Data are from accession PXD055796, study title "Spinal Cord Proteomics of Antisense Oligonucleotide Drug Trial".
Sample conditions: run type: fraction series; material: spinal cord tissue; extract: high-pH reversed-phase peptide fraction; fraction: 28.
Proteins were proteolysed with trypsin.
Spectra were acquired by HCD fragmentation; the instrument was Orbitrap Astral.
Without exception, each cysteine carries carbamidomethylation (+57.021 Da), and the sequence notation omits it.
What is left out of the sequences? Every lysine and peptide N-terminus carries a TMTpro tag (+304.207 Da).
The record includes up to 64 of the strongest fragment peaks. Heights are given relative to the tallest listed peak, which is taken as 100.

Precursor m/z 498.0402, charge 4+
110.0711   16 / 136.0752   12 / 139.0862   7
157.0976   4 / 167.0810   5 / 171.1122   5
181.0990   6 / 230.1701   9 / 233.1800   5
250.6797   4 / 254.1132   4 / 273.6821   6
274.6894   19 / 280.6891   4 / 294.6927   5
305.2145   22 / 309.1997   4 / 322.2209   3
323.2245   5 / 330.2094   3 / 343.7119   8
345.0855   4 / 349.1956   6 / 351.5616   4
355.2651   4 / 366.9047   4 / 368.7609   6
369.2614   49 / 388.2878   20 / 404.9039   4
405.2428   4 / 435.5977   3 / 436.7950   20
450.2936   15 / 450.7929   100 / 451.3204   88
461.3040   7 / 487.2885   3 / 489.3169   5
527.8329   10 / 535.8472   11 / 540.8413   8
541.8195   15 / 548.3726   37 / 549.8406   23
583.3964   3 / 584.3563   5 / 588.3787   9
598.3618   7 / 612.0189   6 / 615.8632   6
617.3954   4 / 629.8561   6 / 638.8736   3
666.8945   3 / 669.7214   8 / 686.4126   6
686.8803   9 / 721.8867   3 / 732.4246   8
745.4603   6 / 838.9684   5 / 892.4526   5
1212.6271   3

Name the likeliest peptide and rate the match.
KYPTCNS[-18.0106]PK (prob. 0.85)

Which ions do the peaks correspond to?
- 450.7929: b2 2+
- 451.3204: y1
- 369.2614: b1 2+
- 548.3726: y2
- 549.8406: b4 2+
- 305.2145: intact tag
- 274.6894: y2 2+
- 136.0752: imm. Y
- 686.8803: b6 2+
- 540.8413: b4-H2O 2+
- 139.0862: internal S[-18.0106]P-CO
- 629.8561: b5 2+
- 167.0810: internal S[-18.0106]P
- 617.3954: y3
- 309.1997: y3 2+

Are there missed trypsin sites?
1, namely after K1.

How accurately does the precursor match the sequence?
The calculated m/z is 498.0407, so the error is -0.9 ppm.